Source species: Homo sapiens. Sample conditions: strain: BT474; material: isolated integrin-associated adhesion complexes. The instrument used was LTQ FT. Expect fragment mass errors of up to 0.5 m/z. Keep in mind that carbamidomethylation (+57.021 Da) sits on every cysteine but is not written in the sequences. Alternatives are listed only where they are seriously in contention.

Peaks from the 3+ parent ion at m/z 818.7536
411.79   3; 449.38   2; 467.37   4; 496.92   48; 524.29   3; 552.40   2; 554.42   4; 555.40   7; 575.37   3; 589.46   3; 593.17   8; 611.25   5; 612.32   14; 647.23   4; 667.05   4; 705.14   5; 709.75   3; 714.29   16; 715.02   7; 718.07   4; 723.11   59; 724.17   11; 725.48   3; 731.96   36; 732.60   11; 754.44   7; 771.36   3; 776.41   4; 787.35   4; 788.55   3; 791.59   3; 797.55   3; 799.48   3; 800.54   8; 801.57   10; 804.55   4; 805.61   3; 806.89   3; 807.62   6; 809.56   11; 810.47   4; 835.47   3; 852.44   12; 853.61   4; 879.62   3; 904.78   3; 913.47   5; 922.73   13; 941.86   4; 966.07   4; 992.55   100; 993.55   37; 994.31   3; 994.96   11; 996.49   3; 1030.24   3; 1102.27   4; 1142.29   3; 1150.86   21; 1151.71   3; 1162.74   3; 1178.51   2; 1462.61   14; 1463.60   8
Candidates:
* GPPGSAGAP(ox)GKDGLNGLP(ox)GPIGP(ox)PGP(ox)R	unlikely, 30%
* GPPGSAGAP(ox)GKDGLNGLP(ox)GPIGPP(ox)GP(ox)R	unlikely, 30%
* GPPGSAGAP(ox)GKDGLNGLP(ox)GPIGP(ox)P(ox)GPR	unlikely, 30%
Organism: Homo sapiens
Fragment annotation, assuming the first:
467.37 b6
496.92 y10++
524.29 b7
555.40 y5
612.32 y6
725.48 y7
731.96 b17++
804.55 y8-H2O
879.62 y9
966.07 y20++
992.55 y10
993.55 y10 isotope
994.96 y21++
1030.24 y22++
1102.27 y24++
1150.86 y25++
1162.74 y12
1178.51 b14
1462.61 b17
1463.60 b17 isotope